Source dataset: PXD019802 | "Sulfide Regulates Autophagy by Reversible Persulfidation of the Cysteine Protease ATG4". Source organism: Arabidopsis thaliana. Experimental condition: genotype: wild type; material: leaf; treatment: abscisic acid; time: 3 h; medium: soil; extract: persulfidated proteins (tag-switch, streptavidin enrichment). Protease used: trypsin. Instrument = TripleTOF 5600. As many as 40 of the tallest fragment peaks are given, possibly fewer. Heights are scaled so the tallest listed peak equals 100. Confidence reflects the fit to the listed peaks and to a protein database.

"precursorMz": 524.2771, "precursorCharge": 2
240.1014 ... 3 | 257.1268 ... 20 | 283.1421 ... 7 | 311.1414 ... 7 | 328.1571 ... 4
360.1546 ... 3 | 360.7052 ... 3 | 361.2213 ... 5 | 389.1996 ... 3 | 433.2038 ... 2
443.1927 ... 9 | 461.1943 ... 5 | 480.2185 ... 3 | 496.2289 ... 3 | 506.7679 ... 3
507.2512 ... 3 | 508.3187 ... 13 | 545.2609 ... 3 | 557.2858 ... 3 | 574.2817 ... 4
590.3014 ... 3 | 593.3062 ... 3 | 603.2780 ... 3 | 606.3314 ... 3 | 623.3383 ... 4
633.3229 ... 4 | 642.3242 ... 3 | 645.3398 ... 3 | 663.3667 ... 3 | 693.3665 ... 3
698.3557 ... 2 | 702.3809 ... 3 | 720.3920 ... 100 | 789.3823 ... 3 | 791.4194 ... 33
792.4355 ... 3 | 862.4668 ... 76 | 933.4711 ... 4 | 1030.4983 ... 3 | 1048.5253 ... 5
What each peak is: 508.3187 y4, 623.3383 y5, 720.3920 y6, 360.7052 y6++, 791.4194 y7, 862.4668 y8, 257.1268 b3, 328.1571 b4, 702.3809 y6-H2O, 240.1014 b3-NH3, 360.1546 PDF internal
Top candidate: GQAAPDFTLK - 99%
Mods: none
Theoretical neutral mass: 1046.5397 Da
Matched intensity: 71%
Backbone bonds with an ion: 5 of 9
Neutral mass: 1046.540 Da
Order not shown by the fragments: G1-Q2, F7-K10